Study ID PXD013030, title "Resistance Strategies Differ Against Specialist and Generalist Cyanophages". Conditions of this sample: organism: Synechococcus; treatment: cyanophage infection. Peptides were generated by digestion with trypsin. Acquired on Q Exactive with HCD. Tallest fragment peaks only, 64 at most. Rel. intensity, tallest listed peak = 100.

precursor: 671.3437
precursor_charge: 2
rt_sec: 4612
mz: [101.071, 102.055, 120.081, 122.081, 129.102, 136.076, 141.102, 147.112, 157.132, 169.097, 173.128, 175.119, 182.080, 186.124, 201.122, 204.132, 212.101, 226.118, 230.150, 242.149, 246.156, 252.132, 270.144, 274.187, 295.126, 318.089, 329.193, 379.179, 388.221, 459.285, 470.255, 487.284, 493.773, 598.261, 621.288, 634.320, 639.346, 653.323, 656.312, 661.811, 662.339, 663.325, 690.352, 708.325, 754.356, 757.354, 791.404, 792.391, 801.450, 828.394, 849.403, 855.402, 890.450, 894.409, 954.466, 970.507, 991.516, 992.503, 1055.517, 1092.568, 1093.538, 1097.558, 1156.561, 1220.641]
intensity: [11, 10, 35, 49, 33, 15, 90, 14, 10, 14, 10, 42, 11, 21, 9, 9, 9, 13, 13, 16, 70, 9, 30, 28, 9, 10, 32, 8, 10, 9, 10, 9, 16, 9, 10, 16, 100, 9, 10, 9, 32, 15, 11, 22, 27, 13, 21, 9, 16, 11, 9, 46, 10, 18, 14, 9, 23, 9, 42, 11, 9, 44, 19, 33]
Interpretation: (+57.02)-KTTVTGVEM(+15.99)FR, probability 60%; K(+57.02)TTVTGVEM(+15.99)FR, probability 30%
Peak assignments (top candidate): 102.06 imm E; 120.08 imm F; 175.12 y1; 186.12 b1; 270.14 b2-NH3; 388.22 b3; 470.26 b4-NH3; 487.28 b4; 598.26 y4; 639.35 p-CH4SO 2+; 662.34 p-H2O 2+; 690.35 y6-CH4SO; 754.36 y6; 791.40 y7-CH4SO; 855.40 y7; 954.47 y8; 991.52 y9-CH4SO; 1055.52 y9; 1092.57 y10-CH4SO; 1156.56 y10